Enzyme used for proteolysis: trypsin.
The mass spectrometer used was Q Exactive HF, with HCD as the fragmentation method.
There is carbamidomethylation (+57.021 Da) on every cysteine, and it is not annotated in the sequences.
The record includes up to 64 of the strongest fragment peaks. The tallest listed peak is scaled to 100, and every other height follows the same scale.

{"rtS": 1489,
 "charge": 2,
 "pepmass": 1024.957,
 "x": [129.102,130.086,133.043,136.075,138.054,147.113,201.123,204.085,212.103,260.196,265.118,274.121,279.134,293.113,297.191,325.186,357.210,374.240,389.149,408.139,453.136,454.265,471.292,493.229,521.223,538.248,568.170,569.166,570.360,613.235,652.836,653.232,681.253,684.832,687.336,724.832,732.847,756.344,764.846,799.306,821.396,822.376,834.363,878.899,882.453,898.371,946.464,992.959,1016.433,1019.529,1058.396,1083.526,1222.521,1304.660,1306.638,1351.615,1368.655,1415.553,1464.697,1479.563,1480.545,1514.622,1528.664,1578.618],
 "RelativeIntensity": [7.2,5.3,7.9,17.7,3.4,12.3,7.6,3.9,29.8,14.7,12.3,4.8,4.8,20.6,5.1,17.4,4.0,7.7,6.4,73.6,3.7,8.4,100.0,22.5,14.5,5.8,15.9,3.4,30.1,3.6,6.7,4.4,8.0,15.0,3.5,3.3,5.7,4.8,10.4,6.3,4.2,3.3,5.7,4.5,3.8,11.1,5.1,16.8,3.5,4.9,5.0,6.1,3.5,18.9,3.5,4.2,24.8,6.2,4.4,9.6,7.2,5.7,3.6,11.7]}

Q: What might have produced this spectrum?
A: YEDICPSTHNM[+15.9949]DVPNIK, probability 0.99

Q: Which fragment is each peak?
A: 129.102: y1-H2O; 130.086: y1-NH3; 133.043: immonium C(cam); 136.075: immonium Y; 147.113: y1; 212.103: PN internal; 260.196: y2; 265.118: a2; 274.121: IC internal; 293.113: b2; 325.186: PNI internal; 357.210: y3-NH3; 374.240: y3; 389.149: DIC internal; 408.139: b3; 454.265: y4-NH3; 471.292: y4; 493.229: a4; 521.223: b4; 570.360: y5; 652.836: y12-CH4SO^2; 681.253: b5; 684.832: y12^2; 732.847: y13-CH4SO^2; 764.846: y13^2; 821.396: y14^2; 878.899: y15^2; 946.464: y8; 992.959: precursor-CH4SO^2; 1016.433: precursor-NH3^2; 1019.529: y9-CH4SO; 1083.526: y9; 1304.660: y12-CH4SO; 1368.655: y12; 1415.553: b12-CH4SO; 1464.697: y13-CH4SO; 1514.622: b13-CH4SO; 1578.618: b13

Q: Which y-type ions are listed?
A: y1, y2, y3, y4, y5, y8, y9, y12, y13, y14 and y15.

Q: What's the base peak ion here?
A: The peak at m/z 471.292 is the ion y4, which here means the last 4 residues (PNIK), charge 1+.